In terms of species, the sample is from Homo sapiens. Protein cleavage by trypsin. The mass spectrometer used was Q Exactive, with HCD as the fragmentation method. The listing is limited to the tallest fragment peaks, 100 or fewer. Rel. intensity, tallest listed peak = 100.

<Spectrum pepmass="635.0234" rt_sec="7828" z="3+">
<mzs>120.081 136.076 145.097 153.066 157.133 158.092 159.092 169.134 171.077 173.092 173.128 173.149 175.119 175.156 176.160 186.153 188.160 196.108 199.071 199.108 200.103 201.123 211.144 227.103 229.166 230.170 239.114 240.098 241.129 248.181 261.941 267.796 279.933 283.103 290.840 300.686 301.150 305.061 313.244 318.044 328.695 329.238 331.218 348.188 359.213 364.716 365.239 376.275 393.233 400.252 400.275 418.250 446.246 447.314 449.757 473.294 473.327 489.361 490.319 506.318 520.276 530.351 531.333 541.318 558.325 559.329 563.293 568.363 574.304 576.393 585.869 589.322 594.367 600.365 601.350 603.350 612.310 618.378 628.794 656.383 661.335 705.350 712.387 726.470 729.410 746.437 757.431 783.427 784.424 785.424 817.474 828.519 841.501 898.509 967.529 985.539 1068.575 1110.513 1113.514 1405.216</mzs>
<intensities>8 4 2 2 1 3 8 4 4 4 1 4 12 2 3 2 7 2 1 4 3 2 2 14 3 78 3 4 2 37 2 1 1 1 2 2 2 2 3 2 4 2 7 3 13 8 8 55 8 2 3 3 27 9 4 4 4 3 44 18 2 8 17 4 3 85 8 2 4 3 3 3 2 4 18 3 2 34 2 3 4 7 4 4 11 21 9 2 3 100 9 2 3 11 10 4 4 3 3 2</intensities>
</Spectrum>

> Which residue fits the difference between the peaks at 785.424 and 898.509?
With a residue mass of 113.084, leucine or isoleucine (L/I) matches the gap of 113.085.

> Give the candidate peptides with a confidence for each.
* (+229.16)-ESLPELSTAQQNK(+229.16) 99%

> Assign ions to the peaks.
internal TA-CO (145.097) | internal TA (173.092) | internal SL-CO (173.128) | internal PE-CO (199.108) | internal AQ (200.103) | internal SL (201.123) | internal LP (211.144) | internal PE (227.103) | tag ion (230.170) | internal TAQ (301.150) | a1+ (331.218) | b1+ (359.213) | y1+ (376.275) | a2+ (418.250) | b2+ (446.246) | y2-NH3+ (473.294) | y2+ (490.319) | a3+ (531.333) | b3-H2O+ (541.318) | b3+ (559.329) | y3-H2O+ (600.365) | y3-NH3+ (601.350) | y3+ (618.378) | b4+ (656.383) | y11++ (729.410) | y4+ (746.437) | a5+ (757.431) | b5+ (785.424) | y5+ (817.474) | b6+ (898.509) | b7-H2O+ (967.529) | b7+ (985.539) | b8-H2O+ (1068.575)

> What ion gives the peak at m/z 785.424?
m/z 785.424 is due to b5+, that is, the first 5 residues (ESLPE), charge 1+.